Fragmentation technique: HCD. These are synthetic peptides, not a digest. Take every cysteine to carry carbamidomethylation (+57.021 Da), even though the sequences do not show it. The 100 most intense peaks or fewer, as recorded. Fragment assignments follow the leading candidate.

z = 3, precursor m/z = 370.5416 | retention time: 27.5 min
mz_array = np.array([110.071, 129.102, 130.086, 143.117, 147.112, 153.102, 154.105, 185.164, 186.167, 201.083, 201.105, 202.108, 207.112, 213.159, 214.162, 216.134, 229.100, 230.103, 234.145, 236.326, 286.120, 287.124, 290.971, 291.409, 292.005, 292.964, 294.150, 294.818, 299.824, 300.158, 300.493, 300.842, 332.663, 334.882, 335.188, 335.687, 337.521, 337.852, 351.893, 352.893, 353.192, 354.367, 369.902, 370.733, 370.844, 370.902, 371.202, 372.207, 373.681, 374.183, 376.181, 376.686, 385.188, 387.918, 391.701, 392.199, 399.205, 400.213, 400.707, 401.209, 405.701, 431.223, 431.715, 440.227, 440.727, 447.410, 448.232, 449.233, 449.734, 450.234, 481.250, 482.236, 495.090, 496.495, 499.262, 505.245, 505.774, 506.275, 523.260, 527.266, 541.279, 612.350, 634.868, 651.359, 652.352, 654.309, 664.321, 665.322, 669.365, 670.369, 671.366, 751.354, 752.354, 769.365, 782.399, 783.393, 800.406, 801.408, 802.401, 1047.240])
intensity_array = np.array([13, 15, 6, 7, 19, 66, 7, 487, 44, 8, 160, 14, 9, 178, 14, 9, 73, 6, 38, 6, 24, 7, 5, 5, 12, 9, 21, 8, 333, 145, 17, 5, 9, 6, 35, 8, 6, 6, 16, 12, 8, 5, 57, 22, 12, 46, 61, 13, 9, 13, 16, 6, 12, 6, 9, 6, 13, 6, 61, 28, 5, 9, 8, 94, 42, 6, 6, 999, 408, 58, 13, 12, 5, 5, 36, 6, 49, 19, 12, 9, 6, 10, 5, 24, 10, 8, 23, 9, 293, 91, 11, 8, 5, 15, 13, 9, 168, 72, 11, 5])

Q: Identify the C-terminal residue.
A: That is lysine (K).

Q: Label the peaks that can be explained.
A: 110.071 imm H; 129.102 y_1-H2O; 130.086 y_1-NH3; 147.112 y_1; 185.164 a_2; 186.167 a_2 M+1; 201.105 PM-CO internal; 202.108 PM-CO internal M+1; 213.159 b_2; 214.162 b_2 M+1; 216.134 y_2-H2O; 229.100 PM internal; 230.103 PM internal M+1; 234.145 y_2; 286.120 PMG internal; 287.124 PMG internal M+1; 299.824 y_8+++; 300.158 y_8+++ M+1; 300.493 y_8+++ M+2; 335.188 y_6++; 335.687 y_6++ M+1; 337.521 y_9+++; 337.852 y_9+++ M+1; 353.192 y_3-H2O; 391.701 y_7-H2O++; 392.199 y_7-H2O++ M+1; 399.205 LPMG internal; 400.213 LPMG internal M+1; 400.707 y_7++; 401.209 y_7++ M+1; 440.227 y_8-H2O++; 440.727 y_8-H2O++ M+1; 449.233 y_8++; 449.734 y_8++ M+1; 450.234 y_8++ M+2; 481.250 y_4-H2O; 482.236 y_4-NH3; 499.262 y_4; 505.774 y_9++; 506.275 y_9++ M+1; 527.266 PMGIQ internal; 612.350 y_5; 651.359 y_6-H2O; 664.321 PMGIQH internal; 665.322 PMGIQH internal M+1; 669.365 y_6; 670.369 y_6 M+1; 671.366 y_6 M+2; 782.399 y_7-H2O; 800.406 y_7; 801.408 y_7 M+1

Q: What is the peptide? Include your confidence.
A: VLPMGIQHSK - 99%